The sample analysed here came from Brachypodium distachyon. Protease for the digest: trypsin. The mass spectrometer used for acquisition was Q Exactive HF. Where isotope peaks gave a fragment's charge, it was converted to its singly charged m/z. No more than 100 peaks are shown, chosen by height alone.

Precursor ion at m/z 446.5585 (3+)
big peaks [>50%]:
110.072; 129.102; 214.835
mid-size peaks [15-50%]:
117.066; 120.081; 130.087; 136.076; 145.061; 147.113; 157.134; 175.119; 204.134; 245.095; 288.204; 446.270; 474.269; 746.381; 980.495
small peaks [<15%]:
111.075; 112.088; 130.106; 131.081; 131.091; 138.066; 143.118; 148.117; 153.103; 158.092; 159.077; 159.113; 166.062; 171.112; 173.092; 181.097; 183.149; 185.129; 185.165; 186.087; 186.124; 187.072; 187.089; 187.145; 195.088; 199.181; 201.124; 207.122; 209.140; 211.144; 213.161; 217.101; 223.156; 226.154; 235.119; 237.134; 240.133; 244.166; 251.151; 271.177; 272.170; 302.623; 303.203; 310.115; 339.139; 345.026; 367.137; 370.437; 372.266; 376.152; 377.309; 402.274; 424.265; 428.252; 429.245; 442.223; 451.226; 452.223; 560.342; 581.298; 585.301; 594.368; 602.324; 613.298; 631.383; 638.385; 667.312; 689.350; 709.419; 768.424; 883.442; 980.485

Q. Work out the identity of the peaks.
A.
175.12  y1
288.20  y2
474.27  y4
602.32  y5
746.38  y7
883.44  y8
442.22  y8++
980.50  y9
211.14  b2
158.09  y1-NH3
271.18  y2-NH3
585.30  y5-NH3
183.15  a2
110.07  imm(H)
112.09  imm(R-NH3)
111.08  imm(H) isotope

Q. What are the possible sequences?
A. LPM(+15.99)PHGSQGEIR (confident)

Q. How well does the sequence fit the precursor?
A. The m/z should be 446.5592 in theory, so the error is -1.6 ppm.

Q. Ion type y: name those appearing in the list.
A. y1, y2, y4, y5, y7, y8 and y9.

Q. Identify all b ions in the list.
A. b2.

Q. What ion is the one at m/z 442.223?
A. The peak at m/z 442.223 is the ion y8++, which here means the last 8 residues (HGSQGEIR), charge 2+.